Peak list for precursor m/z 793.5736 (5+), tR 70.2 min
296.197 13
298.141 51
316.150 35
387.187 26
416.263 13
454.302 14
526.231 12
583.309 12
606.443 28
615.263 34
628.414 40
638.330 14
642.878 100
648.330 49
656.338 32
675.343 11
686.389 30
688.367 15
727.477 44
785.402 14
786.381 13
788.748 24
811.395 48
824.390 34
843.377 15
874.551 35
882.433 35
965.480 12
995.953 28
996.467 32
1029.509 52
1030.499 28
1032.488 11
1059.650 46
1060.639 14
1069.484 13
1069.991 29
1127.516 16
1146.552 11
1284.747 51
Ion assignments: y4 at 454.302; y10 at 1146.552; y14^2 at 824.390; y17^2 at 995.953; y18^2 at 1069.484; b3 at 316.150; b4 at 387.187; b6 at 583.309; b3-18 at 298.141; y18^2 13C at 1069.991
Match: DTVAPVVPDLSSDIDTSNFDDLEEDKGEEETFPIPK 60%

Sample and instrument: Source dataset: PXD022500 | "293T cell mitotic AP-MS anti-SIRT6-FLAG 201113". Taxonomy: Homo sapiens. Recorded for this sample: strain: HEK293T; material: cells; treatment: paclitaxel (mitotic arrest); time: mitosis; medium: DMEM with 10% fetal bovine serum; extract: anti-FLAG immunoprecipitation, in-gel digest. The peptides come from proteins digested with trypsin. Acquired on Q Exactive HF with HCD.